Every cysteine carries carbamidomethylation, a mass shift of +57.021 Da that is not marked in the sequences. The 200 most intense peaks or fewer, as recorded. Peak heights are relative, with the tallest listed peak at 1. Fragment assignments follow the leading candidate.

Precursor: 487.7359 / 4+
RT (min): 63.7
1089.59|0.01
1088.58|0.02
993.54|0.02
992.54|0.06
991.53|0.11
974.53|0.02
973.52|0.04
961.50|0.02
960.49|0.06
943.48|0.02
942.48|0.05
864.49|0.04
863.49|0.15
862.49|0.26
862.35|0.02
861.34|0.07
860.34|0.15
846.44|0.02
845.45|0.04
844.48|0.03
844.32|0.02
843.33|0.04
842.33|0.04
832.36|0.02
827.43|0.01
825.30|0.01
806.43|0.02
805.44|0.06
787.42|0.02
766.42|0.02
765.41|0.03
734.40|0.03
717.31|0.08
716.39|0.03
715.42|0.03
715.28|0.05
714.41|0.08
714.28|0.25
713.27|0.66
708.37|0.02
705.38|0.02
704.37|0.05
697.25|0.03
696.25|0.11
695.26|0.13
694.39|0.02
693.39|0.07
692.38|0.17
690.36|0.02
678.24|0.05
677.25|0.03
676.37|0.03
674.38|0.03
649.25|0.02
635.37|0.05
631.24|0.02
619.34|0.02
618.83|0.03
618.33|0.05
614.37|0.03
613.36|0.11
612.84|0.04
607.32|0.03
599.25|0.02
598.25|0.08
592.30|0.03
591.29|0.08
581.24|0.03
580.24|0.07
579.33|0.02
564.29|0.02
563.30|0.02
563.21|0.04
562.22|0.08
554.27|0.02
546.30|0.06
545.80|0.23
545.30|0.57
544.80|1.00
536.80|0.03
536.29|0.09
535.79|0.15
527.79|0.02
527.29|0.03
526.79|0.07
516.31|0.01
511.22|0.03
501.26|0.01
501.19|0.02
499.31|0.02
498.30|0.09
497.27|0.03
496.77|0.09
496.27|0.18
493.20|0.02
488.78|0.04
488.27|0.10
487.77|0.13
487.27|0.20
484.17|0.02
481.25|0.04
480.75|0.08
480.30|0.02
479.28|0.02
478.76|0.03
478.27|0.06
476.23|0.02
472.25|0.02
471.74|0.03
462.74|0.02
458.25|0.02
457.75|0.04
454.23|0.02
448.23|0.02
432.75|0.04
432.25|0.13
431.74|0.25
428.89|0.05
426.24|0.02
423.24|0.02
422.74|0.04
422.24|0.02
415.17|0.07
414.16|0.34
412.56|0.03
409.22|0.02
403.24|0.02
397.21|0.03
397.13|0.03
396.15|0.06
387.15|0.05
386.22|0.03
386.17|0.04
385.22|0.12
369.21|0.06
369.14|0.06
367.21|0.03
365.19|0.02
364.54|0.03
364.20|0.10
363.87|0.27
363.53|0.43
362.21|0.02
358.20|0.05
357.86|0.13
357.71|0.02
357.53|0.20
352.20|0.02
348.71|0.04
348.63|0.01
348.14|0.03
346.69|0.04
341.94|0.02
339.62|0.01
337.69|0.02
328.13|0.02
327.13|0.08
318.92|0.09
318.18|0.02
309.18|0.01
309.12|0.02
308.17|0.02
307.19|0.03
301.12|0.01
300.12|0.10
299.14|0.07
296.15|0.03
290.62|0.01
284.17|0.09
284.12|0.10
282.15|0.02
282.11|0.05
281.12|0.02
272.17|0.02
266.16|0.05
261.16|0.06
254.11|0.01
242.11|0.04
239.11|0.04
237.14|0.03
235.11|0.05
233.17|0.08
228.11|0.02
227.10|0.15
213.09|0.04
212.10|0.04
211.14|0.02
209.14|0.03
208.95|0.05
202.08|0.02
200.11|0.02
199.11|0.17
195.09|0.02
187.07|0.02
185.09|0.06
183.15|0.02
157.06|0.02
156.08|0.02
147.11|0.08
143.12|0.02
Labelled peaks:
147.11 → y1
284.17 → y2
385.22 → y3
498.30 → y4
635.37 → y5
318.18 → y5²⁺
692.38 → y6
346.69 → y6²⁺
403.24 → y7²⁺
862.49 → y8
431.74 → y8²⁺
991.53 → y9
496.27 → y9²⁺
1088.58 → y10
544.80 → y10²⁺
363.53 → y10³⁺
618.33 → y11²⁺
412.56 → y11³⁺
213.09 → b2
327.13 → b3
414.16 → b4
511.22 → b5
598.25 → b6
713.27 → b7
860.34 → b8
266.16 → y2-H2O
367.21 → y3-H2O
480.30 → y4-H2O
674.38 → y6-H2O
337.69 → y6-H2O²⁺
844.48 → y8-H2O
422.74 → y8-H2O²⁺
973.52 → y9-H2O
535.79 → y10-H2O²⁺
309.12 → b3-H2O
396.15 → b4-H2O
397.13 → b4-NH3
493.20 → b5-H2O
580.24 → b6-H2O
695.26 → b7-H2O
696.25 → b7-NH3
842.33 → b8-H2O
185.09 → a2
299.14 → a3
386.17 → a4
187.07 → int EG
195.09 → int GH
199.11 → int PE-CO
202.08 → int NS
212.10 → int PN
227.10 → int PE
239.11 → int TH
282.11 → int PSD-H2O
284.12 → int PEG
300.12 → int PSD
308.17 → int LGH
352.20 → int HIT
365.19 → int GLGH
387.15 → int SPSD
409.22 → int GHIT
454.23 → int PEGLG
591.29 → int PEGLGH
200.11 → int PE-CO+i
228.11 → int PE+i
301.12 → int PSD+i
328.13 → b3+i
363.87 → y10³⁺+i
364.20 → y10³⁺+2i
364.54 → y10³⁺+3i
386.22 → y3+i
415.17 → b4+i
423.24 → y8-H2O²⁺+i
432.25 → y8²⁺+i
432.75 → y8²⁺+2i
496.77 → y9²⁺+i
497.27 → y9²⁺+2i
499.31 → y4+i
536.29 → y10-H2O²⁺+i
536.80 → y10-H2O²⁺+2i
545.30 → y10²⁺+i
545.80 → y10²⁺+2i
546.30 → y10²⁺+3i
581.24 → b6-H2O+i
592.30 → int PEGLGH+i
599.25 → b6+i
618.83 → y11²⁺+i
619.34 → y11²⁺+2i
693.39 → y6+i
694.39 → y6+2i
697.25 → b7-NH3+i
714.28 → b7+i
715.28 → b7+2i
861.34 → b8+i
862.35 → b8+2i
863.49 → y8+i
864.49 → y8+2i
992.54 → y9+i
993.54 → y9+2i
1089.59 → y10+i
First choice: DPNSPSDFPEGLGHITHK
ID confidence: high
Other possibilities: PDNSPSDFPEGLGHITHK (very low)
Modifications: none; Chemical formula: C85H126N24O29; Theoretical neutral mass: 1946.9123 Da; Bonds covered: 16 of 17; Neutral mass: 1946.914 Da

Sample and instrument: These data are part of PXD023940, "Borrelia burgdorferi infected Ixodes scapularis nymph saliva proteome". The study identifies saliva proteins secreted by Ixodes scapularis nymph ticks, uninfected or infected with Borrelia burgdorferi, to find candidates linked to Lyme disease transmission. Saliva was collected non-invasively from unfed nymphs, from nymphs fed on rabbits every 12 h through 72 h, and from replete-fed nymphs. Each time point was analysed by LC-MS/MS in triplicate. Sample details: organism: Ixodes scapularis; material: saliva. The digesting enzyme was trypsin. The instrument in this experiment was Q Exactive.